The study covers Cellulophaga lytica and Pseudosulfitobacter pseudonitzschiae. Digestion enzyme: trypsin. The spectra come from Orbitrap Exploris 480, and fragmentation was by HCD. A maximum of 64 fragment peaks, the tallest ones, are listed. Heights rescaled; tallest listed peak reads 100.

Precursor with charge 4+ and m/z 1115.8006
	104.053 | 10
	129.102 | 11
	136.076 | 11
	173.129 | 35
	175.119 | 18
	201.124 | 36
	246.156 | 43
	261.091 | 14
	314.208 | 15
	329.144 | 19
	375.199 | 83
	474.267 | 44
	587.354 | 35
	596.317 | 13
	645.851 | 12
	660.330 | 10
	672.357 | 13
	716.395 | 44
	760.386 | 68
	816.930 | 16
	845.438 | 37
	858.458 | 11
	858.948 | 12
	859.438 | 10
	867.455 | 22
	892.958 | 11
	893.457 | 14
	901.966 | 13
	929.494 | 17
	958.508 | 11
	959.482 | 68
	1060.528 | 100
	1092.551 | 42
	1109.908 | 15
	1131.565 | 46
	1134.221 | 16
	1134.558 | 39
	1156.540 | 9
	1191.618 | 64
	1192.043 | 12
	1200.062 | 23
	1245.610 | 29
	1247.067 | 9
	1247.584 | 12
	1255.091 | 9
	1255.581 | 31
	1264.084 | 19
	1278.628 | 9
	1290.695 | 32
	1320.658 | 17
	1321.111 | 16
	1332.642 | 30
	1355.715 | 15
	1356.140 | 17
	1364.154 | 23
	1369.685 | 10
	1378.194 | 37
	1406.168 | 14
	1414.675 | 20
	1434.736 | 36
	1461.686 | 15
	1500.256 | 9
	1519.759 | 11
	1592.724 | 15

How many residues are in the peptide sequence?
The peptide has 39 residues.

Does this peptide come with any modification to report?
No, there is none to report.

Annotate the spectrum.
{"175.119": "y1 +R", "246.156": "y2 +A", "375.199": "y3 +E", "474.267": "y4 +V", "587.354": "y5 +L", "716.395": "y6 +E", "845.438": "y7 +E", "959.482": "y8 +N", "1060.528": "y9 +T", "1131.565": "y10 +A", "1245.610": "y11 +N", "1332.642": "y12 +S", "1461.686": "y13 +E", "1592.724": "y14 +M", "1156.540": "y20^2", "1200.062": "y21^2 +S", "1264.084": "y22^2 +Q", "1364.154": "y24^2 +SL", "1414.675": "y25^2 +T", "201.124": "b2 +TV", "314.208": "b3 +L", "672.357": "b6 +TQE", "929.494": "b8 +KE", "1092.551": "b9 +Y", "1191.618": "b10 +V", "596.317": "b10^2", "1290.695": "b11 +V", "645.851": "b11^2", "1519.759": "b13 +ND", "760.386": "b13^2", "816.930": "b14^2 +L", "867.455": "b15^2 +T", "1278.628": "b22^2", "1378.194": "b24^2 +KA", "1434.736": "b25^2 +I", "1500.256": "b26^2 +M", "1134.221": "b30^3", "1255.091": "y22-H2O^2", "1255.581": "y22-NH3^2", "1406.168": "y25-NH3^2", "901.966": "b16-H2O^2", "958.508": "b17-H2O^2", "1369.685": "b24-NH3^2", "173.129": "a2", "261.091": "ME internal", "329.144": "VND internal", "104.053": "M immonium", "136.076": "Y immonium", "1134.558": "b30^3 M+1"}

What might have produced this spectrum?
1. TVLTQEKEYVVNDLTSLQSEYDKAIMESNATNEELVEAR - 0.99